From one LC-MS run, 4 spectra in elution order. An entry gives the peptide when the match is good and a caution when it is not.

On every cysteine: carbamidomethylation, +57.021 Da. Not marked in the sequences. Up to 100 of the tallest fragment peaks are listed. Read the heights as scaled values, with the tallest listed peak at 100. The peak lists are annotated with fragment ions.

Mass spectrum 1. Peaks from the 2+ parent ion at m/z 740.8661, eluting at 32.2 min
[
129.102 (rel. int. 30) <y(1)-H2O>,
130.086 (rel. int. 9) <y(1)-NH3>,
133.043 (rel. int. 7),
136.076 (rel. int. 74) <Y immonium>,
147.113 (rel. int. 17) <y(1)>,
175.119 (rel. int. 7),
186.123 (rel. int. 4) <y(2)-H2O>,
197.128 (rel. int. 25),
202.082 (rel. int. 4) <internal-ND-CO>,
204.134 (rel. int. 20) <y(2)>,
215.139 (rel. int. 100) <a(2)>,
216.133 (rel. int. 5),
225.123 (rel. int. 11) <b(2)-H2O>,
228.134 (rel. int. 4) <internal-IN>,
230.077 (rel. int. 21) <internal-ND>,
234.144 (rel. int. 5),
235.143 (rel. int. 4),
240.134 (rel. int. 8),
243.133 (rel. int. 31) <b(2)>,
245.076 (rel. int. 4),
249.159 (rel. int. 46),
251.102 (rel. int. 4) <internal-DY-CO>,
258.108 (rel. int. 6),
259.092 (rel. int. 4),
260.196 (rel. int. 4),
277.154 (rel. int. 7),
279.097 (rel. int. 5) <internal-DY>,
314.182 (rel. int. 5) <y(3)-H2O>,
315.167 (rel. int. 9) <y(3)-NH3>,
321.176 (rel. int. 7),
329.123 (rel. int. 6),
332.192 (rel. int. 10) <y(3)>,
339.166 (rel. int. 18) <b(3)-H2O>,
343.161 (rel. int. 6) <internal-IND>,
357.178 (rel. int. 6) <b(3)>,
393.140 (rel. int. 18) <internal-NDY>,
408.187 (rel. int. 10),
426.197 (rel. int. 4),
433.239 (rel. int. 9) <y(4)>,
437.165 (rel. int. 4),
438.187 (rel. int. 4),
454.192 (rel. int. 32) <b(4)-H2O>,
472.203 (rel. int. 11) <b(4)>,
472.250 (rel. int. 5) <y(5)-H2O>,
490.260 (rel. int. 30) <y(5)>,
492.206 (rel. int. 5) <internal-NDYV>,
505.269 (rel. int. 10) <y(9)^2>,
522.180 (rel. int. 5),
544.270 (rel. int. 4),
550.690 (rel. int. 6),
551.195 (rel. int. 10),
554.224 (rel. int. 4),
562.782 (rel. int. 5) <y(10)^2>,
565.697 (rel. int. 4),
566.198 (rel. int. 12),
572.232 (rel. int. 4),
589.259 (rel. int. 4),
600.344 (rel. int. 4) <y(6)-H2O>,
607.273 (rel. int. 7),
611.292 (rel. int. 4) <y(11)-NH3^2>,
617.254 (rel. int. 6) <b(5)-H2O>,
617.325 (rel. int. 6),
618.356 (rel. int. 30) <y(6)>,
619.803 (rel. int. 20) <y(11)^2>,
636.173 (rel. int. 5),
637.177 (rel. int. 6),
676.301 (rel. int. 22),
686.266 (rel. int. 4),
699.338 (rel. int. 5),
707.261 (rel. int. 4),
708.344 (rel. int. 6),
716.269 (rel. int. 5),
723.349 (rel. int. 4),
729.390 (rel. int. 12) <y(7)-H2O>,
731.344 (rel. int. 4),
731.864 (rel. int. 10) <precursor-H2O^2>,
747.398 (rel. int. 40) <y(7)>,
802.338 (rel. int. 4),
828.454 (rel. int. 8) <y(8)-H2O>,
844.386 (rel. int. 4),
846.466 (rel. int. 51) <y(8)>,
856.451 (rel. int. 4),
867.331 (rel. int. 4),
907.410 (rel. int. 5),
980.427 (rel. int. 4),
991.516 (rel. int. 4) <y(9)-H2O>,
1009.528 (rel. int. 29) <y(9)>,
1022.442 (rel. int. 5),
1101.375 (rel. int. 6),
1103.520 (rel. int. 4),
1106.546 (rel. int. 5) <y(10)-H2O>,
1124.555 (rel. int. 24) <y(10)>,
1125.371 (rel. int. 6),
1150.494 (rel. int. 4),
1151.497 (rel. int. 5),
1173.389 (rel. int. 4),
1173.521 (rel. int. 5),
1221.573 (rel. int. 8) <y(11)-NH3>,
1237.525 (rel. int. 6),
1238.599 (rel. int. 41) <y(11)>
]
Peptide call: Q(+0.98)INDYVEKGTQGK, 99%
Bonds covered: 11 of 12

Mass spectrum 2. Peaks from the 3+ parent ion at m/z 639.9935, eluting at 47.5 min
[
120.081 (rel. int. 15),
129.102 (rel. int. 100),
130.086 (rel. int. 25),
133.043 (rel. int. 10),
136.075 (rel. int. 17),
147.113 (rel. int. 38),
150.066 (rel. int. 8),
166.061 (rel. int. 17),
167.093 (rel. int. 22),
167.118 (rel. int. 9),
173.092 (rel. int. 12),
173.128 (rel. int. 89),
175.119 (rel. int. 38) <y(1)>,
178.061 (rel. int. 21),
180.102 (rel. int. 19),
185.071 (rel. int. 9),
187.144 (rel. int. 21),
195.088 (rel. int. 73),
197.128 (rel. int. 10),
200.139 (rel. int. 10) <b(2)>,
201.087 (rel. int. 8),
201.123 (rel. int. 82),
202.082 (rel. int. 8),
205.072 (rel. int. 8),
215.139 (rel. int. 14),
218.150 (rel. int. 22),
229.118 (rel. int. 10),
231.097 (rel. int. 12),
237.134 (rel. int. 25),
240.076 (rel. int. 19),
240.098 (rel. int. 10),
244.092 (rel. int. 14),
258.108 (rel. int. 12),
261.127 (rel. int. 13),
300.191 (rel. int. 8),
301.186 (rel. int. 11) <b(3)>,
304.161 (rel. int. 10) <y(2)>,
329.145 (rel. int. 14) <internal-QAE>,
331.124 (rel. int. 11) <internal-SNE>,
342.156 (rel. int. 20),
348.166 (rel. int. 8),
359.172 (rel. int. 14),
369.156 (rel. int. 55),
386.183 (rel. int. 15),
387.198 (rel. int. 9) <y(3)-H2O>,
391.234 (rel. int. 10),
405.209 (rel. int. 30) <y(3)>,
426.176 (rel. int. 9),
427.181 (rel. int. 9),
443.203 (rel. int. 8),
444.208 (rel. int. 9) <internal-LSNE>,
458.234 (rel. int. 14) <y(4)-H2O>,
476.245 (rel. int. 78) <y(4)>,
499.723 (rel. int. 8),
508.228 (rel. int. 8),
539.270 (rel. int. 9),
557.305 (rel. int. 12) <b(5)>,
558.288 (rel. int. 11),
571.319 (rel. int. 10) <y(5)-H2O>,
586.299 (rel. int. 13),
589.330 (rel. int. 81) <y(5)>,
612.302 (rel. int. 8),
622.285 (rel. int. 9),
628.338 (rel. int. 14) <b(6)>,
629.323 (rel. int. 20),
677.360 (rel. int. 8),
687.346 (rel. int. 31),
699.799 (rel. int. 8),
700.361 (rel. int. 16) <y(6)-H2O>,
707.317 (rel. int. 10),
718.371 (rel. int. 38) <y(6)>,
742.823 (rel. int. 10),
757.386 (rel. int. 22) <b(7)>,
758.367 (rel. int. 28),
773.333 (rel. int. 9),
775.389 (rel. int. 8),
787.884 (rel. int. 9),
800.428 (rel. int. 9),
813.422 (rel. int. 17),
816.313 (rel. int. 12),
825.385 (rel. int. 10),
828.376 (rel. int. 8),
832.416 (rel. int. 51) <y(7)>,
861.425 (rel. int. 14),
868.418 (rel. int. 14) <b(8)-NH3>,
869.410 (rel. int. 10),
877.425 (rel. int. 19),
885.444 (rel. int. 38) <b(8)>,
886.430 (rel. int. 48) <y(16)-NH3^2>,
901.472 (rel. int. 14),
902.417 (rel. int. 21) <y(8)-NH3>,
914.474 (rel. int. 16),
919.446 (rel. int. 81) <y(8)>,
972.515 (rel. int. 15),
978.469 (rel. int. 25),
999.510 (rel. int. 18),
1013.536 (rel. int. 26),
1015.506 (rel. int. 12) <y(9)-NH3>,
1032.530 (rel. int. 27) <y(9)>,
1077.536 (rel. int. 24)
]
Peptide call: KATQQAEQLSNELATER isolated at M+1, 75%; else KATQ(+0.98)QAEQLSNELATER, 5%; else KATQQ(+0.98)AEQLSNELATER, 5%

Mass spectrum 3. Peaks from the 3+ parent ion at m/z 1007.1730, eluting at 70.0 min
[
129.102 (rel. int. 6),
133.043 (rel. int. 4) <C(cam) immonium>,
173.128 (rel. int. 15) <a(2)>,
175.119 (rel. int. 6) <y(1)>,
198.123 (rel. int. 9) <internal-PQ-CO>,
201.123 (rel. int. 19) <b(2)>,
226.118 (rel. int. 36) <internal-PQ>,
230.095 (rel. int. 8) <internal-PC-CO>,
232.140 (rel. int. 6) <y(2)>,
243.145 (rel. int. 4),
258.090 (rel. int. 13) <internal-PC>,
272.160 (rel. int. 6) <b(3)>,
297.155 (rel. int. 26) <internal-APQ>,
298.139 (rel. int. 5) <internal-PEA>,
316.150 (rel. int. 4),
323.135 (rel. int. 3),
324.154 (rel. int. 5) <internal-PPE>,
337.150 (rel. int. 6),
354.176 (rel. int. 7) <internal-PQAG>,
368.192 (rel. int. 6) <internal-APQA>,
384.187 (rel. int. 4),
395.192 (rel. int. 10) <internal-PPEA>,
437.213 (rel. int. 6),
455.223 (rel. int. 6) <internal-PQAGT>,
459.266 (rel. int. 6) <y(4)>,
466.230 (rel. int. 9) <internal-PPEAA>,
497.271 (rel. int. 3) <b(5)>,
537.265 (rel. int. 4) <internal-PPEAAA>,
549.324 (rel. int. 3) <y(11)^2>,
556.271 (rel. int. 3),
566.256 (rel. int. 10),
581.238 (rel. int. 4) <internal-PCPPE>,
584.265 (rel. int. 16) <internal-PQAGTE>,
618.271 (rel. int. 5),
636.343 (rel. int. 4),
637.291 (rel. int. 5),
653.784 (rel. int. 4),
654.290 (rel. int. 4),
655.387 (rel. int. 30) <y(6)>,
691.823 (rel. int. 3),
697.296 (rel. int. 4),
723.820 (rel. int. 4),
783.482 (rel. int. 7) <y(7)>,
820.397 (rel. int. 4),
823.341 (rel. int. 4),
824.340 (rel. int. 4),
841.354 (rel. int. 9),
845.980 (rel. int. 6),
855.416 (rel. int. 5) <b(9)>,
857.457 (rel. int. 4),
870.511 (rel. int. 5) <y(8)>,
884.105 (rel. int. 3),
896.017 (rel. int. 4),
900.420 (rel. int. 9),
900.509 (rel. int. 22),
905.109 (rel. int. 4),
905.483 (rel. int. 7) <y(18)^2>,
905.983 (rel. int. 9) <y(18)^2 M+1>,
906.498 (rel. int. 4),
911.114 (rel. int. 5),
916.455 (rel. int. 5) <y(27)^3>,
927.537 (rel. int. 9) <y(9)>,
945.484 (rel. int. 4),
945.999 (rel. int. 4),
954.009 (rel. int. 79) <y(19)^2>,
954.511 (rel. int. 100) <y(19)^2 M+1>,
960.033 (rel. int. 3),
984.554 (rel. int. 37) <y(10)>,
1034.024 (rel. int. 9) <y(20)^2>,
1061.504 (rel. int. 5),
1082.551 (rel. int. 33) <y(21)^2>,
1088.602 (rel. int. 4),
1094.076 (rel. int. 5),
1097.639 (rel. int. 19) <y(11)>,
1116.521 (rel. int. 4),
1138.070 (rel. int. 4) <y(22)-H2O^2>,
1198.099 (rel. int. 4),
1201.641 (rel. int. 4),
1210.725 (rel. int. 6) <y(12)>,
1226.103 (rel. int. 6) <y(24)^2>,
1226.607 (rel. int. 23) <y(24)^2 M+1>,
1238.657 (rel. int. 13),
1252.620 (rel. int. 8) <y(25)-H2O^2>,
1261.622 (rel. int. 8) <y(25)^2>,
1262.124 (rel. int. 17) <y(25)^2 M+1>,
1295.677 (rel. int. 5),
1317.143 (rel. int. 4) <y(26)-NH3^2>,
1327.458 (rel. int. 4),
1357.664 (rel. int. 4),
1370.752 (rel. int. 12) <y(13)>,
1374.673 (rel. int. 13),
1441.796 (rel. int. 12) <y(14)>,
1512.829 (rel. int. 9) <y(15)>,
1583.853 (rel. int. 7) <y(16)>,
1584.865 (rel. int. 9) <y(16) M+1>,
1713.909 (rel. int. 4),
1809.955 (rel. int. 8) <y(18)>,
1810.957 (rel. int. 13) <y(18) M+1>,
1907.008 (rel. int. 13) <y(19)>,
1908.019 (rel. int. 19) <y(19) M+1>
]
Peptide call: SLAPQAGTEPCPPEAAACLLGGSKPVNLGR isolated at M+1, 90%
Bonds covered: 22 of 29

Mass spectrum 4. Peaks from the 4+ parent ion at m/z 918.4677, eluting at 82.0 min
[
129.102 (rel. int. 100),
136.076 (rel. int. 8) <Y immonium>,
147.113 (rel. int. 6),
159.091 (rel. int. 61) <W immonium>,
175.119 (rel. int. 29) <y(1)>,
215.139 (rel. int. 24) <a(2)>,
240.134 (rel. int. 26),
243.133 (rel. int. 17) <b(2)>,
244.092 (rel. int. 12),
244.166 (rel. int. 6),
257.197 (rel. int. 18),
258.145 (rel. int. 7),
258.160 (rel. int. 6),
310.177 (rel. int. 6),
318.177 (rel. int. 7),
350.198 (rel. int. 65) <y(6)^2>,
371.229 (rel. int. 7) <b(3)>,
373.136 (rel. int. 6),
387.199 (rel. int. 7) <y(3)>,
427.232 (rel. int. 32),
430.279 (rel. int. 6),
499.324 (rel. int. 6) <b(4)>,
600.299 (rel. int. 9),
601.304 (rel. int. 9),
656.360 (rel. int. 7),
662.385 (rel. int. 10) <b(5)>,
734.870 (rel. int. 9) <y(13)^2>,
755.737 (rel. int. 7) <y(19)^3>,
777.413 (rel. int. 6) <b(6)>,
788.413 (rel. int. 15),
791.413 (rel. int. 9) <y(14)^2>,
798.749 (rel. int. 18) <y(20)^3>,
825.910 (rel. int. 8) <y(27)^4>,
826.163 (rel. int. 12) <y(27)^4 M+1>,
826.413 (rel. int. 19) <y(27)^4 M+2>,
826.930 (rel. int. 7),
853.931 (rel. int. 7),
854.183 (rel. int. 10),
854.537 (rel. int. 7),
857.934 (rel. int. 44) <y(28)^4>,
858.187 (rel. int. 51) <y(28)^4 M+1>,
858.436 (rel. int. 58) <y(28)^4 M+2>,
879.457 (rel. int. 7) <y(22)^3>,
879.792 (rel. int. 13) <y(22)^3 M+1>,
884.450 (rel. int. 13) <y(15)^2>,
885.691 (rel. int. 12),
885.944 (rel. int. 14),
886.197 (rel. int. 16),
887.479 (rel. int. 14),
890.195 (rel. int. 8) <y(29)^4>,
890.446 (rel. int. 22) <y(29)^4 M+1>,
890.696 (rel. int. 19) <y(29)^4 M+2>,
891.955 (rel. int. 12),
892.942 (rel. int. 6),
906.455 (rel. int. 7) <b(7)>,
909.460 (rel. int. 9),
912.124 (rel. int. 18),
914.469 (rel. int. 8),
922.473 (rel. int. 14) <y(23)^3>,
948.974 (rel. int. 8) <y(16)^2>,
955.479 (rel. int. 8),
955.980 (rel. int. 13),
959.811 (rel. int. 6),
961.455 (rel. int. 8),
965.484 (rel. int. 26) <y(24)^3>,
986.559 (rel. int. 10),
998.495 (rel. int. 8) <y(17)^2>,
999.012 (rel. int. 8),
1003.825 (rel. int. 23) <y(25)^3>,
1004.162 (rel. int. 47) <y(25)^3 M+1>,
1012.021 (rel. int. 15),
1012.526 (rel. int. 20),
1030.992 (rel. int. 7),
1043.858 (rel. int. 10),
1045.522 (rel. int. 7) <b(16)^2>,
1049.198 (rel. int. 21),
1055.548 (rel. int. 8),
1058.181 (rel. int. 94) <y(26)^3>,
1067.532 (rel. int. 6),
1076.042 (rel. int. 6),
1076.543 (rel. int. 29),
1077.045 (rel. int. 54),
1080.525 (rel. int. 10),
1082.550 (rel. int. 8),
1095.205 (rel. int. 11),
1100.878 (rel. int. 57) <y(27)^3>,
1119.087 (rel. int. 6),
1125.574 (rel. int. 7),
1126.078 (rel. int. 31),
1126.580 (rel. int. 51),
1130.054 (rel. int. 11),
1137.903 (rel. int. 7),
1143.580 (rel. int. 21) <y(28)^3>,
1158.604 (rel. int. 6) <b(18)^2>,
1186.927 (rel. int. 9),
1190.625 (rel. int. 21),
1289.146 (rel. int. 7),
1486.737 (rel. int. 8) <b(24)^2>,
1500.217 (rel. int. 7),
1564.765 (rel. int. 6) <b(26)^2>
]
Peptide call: IEKKYDEELEERLVEWIIVQCGPDVGRPDR, 99%
Bonds covered: 20 of 29

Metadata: The material is from Homo sapiens. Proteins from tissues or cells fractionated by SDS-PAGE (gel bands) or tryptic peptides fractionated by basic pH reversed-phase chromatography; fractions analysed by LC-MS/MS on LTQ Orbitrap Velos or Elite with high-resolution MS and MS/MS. Recorded for this sample: clinical group: histologically normal; time: fetal; material: gut; extract: basic reversed-phase peptide fractionation; method: basic reversed-phase fractionation, LTQ Orbitrap Elite; fraction: 20. The proteins had been digested by trypsin. The peptide ions were fragmented by HCD.